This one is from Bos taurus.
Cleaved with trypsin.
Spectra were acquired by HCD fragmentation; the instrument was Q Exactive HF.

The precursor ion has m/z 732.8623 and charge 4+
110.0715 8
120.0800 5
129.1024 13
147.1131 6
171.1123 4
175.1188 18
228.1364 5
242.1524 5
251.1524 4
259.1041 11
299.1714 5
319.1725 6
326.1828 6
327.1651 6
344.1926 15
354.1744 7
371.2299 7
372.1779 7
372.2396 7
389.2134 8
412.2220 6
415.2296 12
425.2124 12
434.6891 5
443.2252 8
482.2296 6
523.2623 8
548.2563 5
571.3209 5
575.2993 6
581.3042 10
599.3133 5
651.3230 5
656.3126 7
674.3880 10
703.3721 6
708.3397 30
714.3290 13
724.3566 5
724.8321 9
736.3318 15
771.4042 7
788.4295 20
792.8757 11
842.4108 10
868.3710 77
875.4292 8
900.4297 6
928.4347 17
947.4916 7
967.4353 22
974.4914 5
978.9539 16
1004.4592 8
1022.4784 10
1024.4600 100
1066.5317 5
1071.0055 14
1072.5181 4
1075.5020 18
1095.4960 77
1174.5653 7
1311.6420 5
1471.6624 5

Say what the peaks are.
175.1188 [y1], 389.2134 [y3], 703.3721 [y6], 875.4292 [y8], 1004.4592 [y9], 1075.5020 [y10], 1174.5653 [y11], 1311.6420 [y12], 656.3126 [y12(2+)], 1471.6624 [y13], 736.3318 [y13(2+)], 792.8757 [y14(2+)], 842.4108 [y15(2+)], 928.4347 [y17(2+)], 978.9539 [y18(2+)], 1022.4784 [y19(2+)], 1071.0055 [y20(2+)], 714.3290 [y20(3+)], 900.4297 [y25(3+)], 674.3880 [b6], 788.4295 [b7], 771.4042 [b7-NH3], 412.2220 [int. PTVN], 110.0715 [immonium H], 120.0800 [immonium F]

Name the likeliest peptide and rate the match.
KTFPTVNPSTGDVIC[+57.0215]HVAEGDKADVDR
P(correct): 99%
Runners-up: none found

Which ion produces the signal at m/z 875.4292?
m/z 875.4292 is identified as y8, representing the last 8 residues (GDKADVDR), charge 1+.

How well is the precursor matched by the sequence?
The m/z calculates to 732.8594, so the error is +4.0 ppm.

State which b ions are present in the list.
b6 and b7.